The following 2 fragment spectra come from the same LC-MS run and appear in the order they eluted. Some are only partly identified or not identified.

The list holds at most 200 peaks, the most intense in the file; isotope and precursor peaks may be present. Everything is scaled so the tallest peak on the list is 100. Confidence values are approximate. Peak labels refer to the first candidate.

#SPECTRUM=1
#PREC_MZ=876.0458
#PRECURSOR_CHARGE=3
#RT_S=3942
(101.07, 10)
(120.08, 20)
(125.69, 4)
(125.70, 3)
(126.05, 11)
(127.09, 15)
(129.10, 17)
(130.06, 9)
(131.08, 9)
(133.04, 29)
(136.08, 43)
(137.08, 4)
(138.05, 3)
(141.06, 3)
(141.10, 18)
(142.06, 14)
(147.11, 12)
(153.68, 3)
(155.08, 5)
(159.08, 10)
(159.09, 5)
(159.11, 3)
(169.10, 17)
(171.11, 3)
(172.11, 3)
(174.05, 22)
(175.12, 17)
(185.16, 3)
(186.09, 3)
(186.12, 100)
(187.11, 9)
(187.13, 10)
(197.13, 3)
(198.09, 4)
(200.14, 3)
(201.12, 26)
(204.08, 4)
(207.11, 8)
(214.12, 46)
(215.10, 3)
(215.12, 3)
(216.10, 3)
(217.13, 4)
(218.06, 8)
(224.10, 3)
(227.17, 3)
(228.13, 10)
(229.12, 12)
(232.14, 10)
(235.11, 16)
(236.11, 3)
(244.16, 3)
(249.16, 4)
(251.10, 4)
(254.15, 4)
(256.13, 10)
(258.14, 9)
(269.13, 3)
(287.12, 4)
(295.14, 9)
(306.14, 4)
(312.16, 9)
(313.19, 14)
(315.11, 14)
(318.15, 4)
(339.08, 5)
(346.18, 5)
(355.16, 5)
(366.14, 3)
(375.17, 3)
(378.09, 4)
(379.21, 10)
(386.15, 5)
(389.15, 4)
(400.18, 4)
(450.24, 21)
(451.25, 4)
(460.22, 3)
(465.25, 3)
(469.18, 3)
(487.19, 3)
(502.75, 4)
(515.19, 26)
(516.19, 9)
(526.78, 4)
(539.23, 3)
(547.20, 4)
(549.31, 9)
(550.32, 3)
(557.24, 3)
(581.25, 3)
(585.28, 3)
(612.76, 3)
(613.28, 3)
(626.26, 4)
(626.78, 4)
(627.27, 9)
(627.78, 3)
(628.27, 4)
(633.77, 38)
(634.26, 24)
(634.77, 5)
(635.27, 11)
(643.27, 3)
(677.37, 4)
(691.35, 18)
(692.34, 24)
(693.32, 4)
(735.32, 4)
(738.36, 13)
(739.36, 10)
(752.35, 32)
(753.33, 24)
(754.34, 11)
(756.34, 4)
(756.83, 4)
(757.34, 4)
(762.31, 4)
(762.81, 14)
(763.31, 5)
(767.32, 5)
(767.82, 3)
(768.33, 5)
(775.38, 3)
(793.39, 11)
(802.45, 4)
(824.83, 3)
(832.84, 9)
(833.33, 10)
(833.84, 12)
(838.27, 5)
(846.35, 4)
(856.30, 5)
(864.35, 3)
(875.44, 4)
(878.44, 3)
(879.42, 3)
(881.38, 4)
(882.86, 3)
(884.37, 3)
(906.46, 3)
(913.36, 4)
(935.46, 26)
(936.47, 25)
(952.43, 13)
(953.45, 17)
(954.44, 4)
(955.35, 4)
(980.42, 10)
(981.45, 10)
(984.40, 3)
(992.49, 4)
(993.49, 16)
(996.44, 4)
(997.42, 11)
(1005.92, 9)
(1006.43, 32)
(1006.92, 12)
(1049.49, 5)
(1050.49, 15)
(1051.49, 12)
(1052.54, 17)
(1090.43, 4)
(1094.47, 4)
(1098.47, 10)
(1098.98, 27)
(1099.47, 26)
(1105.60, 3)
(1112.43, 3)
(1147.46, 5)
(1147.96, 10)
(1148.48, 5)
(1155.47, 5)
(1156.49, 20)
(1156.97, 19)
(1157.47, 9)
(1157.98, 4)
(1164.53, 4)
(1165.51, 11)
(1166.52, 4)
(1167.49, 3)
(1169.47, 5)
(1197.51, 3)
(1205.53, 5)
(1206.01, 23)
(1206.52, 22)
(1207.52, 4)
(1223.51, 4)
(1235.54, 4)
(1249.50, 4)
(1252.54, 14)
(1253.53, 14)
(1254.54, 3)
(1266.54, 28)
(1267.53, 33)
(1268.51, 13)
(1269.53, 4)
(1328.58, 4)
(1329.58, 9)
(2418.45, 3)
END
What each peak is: -
Assignment: none found

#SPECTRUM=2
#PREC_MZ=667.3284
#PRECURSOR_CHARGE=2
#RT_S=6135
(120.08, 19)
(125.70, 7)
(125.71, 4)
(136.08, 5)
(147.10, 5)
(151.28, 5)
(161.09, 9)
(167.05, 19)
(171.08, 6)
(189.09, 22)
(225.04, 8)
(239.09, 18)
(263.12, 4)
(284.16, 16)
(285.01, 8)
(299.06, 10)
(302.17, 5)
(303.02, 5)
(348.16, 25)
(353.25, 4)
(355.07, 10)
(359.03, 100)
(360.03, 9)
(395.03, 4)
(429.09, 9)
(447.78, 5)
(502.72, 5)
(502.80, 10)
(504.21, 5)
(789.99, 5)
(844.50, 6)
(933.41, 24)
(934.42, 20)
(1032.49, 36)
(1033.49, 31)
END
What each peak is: 1032.49 y8, 302.17 b3, 284.16 b3-H2O, 136.08 imm(Y)
Assignment: ISTPPEAYWNR 0.35; else anything else 0.65

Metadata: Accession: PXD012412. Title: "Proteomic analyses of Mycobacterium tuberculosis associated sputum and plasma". The study covers Mycobacterium tuberculosis and Homo sapiens. Sample details: extract: FASP tryptic digest. The proteins had been digested by trypsin. Peptides were fragmented with HCD and the spectra were recorded on Q Exactive.